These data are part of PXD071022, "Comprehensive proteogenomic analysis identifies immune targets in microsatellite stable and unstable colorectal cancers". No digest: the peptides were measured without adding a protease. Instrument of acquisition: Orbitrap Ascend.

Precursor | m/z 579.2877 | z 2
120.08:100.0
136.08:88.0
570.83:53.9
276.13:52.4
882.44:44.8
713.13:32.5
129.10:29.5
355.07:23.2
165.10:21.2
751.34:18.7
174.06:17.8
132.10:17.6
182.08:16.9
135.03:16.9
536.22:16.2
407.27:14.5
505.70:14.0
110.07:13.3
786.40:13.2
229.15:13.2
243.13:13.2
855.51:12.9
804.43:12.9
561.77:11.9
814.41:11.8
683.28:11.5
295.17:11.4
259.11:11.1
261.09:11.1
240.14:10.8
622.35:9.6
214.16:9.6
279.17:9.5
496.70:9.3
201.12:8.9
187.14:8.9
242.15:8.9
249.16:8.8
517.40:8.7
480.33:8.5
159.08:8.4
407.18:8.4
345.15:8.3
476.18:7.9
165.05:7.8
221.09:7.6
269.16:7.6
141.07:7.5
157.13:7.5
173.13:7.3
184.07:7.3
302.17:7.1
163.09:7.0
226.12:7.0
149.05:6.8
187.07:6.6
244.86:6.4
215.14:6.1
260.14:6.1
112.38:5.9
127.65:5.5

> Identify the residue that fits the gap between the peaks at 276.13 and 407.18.
Peak-to-peak difference 131.05; matches methionine (M), residue mass 131.04.

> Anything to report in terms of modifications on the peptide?
The answer is no.

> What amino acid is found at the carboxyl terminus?
That is leucine or isoleucine (L/I).

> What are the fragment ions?
F immonium at 120.08; b2 at 276.13; y7 at 882.44; y1 at 132.10; b4 at 536.22; y3 at 407.27; b2-NH3 at 259.11; y5 at 622.35; y2 at 279.17; b3 at 407.18; int. QMES at 476.18

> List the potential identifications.
FQMESQKFL
Estimated confidence: almost certain, 99%
Lower-ranked matches: nothing close

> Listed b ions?
b2, b3 and b4.

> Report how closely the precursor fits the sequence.
Compared with the calculated m/z (579.2866), the error amounts to +1.9 ppm.

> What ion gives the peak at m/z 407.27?
The identity of the m/z 407.27 peak is y3: the last 3 residues (KFL), charge 1+.